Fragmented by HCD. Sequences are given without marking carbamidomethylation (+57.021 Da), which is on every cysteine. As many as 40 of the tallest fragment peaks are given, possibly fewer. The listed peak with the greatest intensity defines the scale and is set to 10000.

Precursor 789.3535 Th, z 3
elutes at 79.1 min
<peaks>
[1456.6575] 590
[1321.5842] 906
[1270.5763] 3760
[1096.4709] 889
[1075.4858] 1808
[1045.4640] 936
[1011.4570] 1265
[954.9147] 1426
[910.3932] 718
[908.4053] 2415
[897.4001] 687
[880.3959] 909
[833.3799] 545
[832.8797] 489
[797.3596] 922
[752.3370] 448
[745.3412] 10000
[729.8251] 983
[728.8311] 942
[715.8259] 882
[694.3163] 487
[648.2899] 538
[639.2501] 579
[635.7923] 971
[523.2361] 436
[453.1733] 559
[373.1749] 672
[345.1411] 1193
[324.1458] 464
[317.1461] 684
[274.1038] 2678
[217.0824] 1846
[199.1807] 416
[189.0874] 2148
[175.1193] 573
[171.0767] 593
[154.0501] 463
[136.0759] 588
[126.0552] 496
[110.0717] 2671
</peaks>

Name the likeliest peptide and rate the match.
SEGALDEAHWPQHYPACGGQR (prob. 0.99)

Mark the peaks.
110.0717 (imm H) | 136.0759 (imm Y) | 175.1193 (y1) | 189.0874 (a2) | 217.0824 (b2) | 274.1038 (b3) | 317.1461 (a4) | 324.1458 (internal HW) | 345.1411 (b4) | 373.1749 (y7(2+)) | 453.1733 (internal DEAH) | 523.2361 (y9(2+)) | 635.7923 (y11(2+)) | 648.2899 (y6) | 728.8311 (y12(2+)) | 729.8251 (b13(2+)) | 745.3412 (y7) | 797.3596 (y13(2+)) | 832.8797 (y14(2+)) | 833.3799 (y14(2+) iso1) | 897.4001 (y15(2+)) | 908.4053 (y8) | 910.3932 (b9) | 954.9147 (y16(2+)) | 1011.4570 (y17(2+)) | 1045.4640 (y9) | 1075.4858 (y19(2+)) | 1096.4709 (b10) | 1270.5763 (y11) | 1321.5842 (b12) | 1456.6575 (y12)

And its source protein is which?
Carbonic anhydrase 6 (CA6, P23280), residues 26 to 46.

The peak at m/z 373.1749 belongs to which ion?
What appears at m/z 373.1749 is y7(2+), namely the last 7 residues (PACGGQR), charge 2+.